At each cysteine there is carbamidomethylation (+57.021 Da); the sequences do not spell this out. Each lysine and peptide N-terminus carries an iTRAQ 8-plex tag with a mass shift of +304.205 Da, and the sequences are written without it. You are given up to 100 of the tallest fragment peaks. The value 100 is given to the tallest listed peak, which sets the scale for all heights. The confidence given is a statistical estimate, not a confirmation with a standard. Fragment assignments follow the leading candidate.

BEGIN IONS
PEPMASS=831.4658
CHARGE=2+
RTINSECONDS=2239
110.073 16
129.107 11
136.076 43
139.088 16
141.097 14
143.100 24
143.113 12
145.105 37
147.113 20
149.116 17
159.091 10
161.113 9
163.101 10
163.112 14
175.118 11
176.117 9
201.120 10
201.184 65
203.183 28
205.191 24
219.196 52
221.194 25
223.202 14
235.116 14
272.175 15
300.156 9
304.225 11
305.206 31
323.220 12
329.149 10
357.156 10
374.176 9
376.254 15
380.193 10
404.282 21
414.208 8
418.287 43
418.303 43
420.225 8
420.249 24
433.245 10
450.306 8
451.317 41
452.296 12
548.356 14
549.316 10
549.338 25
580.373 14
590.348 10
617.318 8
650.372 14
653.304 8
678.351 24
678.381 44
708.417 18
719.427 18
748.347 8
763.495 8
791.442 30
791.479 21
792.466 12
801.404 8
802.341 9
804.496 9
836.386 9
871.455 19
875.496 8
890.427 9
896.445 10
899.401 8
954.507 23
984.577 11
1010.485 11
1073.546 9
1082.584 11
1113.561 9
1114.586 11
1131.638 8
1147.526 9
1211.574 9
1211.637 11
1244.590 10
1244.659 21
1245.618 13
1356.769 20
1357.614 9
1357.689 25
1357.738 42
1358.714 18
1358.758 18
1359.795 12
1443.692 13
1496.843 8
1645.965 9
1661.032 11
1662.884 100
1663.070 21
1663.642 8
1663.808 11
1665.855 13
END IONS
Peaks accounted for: 451.317 y1 +K, 708.417 y3 +QE, 984.577 y5 +IY, 1244.659 y7 +ME, 418.303 b1 +L, 549.338 b2 +M, 678.381 b3 +E, 791.479 b4 +I, 1082.584 b6 +YQ, 1211.637 b7 +E, 650.372 a3, 136.076 Imm-Y
Best hit: LMEIYQEK
Probability: 99%
Chemical formula: C61[13C]14H124N16[15N]2O21S; Calculated monoisotopic mass: 1660.9320 Da; Precursor mass error: -9.0 ppm; Explained intensity: 17%; Order not shown by the fragments: none

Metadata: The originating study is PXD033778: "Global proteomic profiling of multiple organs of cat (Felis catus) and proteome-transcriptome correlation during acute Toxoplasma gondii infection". The origin of the sample is Felis catus. Recorded for this sample: time: 7 days post-infection. The peptides result from digestion with trypsin. Spectra were acquired on TripleTOF 5600.